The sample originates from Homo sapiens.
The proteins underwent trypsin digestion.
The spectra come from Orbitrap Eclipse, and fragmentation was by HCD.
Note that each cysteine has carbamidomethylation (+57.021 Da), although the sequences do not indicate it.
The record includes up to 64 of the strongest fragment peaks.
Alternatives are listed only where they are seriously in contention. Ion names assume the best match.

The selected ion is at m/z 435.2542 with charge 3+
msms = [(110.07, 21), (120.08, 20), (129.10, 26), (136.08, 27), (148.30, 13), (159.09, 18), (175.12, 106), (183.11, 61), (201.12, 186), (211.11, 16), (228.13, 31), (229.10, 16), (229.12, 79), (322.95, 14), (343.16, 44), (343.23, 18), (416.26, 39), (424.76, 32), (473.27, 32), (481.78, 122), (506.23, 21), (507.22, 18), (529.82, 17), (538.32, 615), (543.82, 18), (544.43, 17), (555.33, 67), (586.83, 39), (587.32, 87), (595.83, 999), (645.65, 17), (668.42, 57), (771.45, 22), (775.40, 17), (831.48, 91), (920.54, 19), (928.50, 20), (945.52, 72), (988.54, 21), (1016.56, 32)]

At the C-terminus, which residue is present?
Arginine, i.e. R.

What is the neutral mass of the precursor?
Applying (m/z − 1.00728) × 3 yields 1302.741 Da.

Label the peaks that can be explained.
175.12: y1, 416.26: y3, 343.23: y5(2+), 424.76: y6(2+), 481.78: y7(2+), 538.32: y8(2+), 595.83: y9(2+), 229.12: b2, 1016.56: b8, 555.33: y4-NH3, 668.42: y5-NH3, 831.48: y6-NH3, 945.52: y7-NH3, 473.27: y7-NH3(2+), 529.82: y8-NH3(2+), 586.83: y9-H2O(2+), 587.32: y9-NH3(2+), 211.11: b2-H2O, 201.12: a2, 228.13: int. LN, 343.16: int. DLN, 506.23: int. DLNY, 136.08: Imm-Y

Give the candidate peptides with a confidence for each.
IDLNYLRQLR, probability 99%

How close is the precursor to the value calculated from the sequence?
Against the calculated m/z of 435.2542, the error is 0.0 ppm.

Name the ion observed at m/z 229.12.
At m/z 229.12 the ion is b2, which denotes the first 2 residues (ID), charge 1+.